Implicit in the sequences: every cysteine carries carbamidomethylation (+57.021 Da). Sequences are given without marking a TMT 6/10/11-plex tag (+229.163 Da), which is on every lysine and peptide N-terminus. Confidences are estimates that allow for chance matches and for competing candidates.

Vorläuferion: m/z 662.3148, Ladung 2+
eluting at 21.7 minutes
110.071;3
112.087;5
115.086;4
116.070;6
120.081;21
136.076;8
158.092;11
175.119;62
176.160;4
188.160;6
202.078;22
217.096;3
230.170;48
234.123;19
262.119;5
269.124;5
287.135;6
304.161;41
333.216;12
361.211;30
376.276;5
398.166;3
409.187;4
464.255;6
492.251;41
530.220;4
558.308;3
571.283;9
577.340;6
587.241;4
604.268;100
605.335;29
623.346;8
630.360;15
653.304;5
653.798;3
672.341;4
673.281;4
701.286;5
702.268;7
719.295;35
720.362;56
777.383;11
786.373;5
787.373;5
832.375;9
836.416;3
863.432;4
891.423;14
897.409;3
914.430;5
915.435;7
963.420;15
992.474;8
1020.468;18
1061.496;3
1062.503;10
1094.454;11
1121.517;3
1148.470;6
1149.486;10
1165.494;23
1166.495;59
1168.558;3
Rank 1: MMIN[+0.9840]GNEER (very high, 99%)
Molecular formula: C50[13C]4H91N14[15N]O19S2; Mass error: -0.8 ppm; Backbone bonds with an ion: 8 of 8; Precursor neutral mass: 1322.615 Da; Residues the ladder does not order: none
Fragment annotation:
110.071;3 = none
112.087;5 = imm R-NH3
115.086;4 = none
116.070;6 = none
120.081;21 = none
136.076;8 = none
158.092;11 = y1-NH3
175.119;62 = y1
176.160;4 = none
188.160;6 = none
202.078;22 = none
217.096;3 = none
230.170;48 = tag ion
234.123;19 = none
262.119;5 = none
269.124;5 = none
287.135;6 = y2-NH3
304.161;41 = y2
333.216;12 = a1
361.211;30 = b1
376.276;5 = none
398.166;3 = none
409.187;4 = none
464.255;6 = a2
492.251;41 = b2
530.220;4 = y4-NH3
558.308;3 = none
571.283;9 = none
577.340;6 = a3
587.241;4 = y5-NH3
604.268;100 = y5
605.335;29 = b3
623.346;8 = none
630.360;15 = none
653.304;5 = parent-H2O++
653.798;3 = parent-NH3++
672.341;4 = none
673.281;4 = none
701.286;5 = y6-H2O
702.268;7 = y6-NH3
719.295;35 = y6
720.362;56 = b4
777.383;11 = b5
786.373;5 = none
787.373;5 = none
832.375;9 = y7
836.416;3 = none
863.432;4 = a6
891.423;14 = b6
897.409;3 = none
914.430;5 = none
915.435;7 = none
963.420;15 = y8
992.474;8 = a7
1020.468;18 = b7
1061.496;3 = none
1062.503;10 = none
1094.454;11 = none
1121.517;3 = none
1148.470;6 = none
1149.486;10 = none
1165.494;23 = none
1166.495;59 = none
1168.558;3 = none

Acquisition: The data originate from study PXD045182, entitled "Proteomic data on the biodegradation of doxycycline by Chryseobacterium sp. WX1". Biological source: Chryseobacterium sp. P567. Recorded for this sample: strain: WX1; material: cells; time: 24 h; medium: doxycycline degradation medium. Cleavage enzyme: trypsin. Fragment spectra were generated by HCD and measured on Orbitrap Exploris 480.